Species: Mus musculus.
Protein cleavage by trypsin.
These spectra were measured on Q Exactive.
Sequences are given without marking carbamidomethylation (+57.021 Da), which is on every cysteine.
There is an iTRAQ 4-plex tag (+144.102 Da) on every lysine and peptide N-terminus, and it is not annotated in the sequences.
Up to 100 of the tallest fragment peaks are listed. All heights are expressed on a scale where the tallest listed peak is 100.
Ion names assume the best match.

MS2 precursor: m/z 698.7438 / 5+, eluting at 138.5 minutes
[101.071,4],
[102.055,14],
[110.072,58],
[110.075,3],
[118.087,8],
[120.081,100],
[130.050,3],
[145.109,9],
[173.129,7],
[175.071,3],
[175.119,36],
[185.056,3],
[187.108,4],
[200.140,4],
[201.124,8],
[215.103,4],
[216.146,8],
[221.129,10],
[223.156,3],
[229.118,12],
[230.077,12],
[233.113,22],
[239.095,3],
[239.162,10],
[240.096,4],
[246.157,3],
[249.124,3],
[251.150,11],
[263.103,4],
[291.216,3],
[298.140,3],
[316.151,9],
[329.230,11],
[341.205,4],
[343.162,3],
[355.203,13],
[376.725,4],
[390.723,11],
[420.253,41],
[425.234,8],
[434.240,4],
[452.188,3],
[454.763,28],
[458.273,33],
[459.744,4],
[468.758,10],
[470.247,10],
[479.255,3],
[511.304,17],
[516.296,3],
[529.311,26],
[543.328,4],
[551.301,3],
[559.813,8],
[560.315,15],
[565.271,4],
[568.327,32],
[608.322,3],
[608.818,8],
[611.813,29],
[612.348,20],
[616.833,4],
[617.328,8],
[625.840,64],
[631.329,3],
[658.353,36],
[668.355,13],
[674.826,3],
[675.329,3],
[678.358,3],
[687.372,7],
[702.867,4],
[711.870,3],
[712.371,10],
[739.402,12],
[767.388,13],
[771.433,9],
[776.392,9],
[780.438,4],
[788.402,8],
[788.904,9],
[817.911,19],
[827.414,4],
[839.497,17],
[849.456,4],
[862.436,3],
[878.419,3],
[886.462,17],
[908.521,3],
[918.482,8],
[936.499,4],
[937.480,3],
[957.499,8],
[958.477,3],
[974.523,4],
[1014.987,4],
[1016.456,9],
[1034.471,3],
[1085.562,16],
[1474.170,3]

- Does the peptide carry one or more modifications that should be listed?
  Yes. What should be reported: phosphorylation on S22.

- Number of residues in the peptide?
  The peptide is 28 residues long.

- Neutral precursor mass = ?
  The neutral mass is 3488.683 Da, from (m/z − 1.00728) × 5.

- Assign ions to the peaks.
  175.119 y1 +R; 470.247 y4 +ASH; 839.497 y6 +PK; 420.253 y6++; 674.826 y10++; 216.146 b1 +A; 329.230 b2 +L; 458.273 b3 +E; 529.311 b4 +A; 658.353 b5 +E; 771.433 b6 +L; 886.462 b7 +D; 957.499 b8 +A; 1085.562 b9 +Q; 611.813 b10++ +H; 668.355 b11++ +L; 711.870 b12++ +S; 776.392 b13++ +E; 1014.987 b17++; 908.521 y7-H3PO4; 454.763 y7-H3PO4++; 568.327 y9-H3PO4++; 625.840 y10-H3PO4++; 739.402 y12-H3PO4++; 511.304 b4-H2O; 702.867 b12-H2O++; 767.388 b13-H2O++; 817.911 b14-H2O++; 173.129 int. LS-CO; 201.124 int. LS; 221.129 int. TF-CO; 223.156 int. HL-CO; 229.118 int. LD; 230.077 int. DN; 249.124 int. TF; 251.150 int. HL; 263.103 int. FD; 343.162 int. DNI; 452.188 int. DAQH; 101.071 immonium Q; 102.055 immonium E; 110.072 immonium H; 120.081 immonium F; 145.109 tag ion; 675.329 y10++ iso1

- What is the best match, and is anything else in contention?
  ALEAELDAQHLSETFDNIDNLS[+79.9663]PKASHR
Match confidence: 99%

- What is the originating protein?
  Adenomatous polyposis coli protein (Apc, Q61315), residues 757 to 784.

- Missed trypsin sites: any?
  missed=1; after K24.

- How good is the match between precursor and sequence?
  The deviation from the calculated m/z of 698.7436 is +0.3 ppm.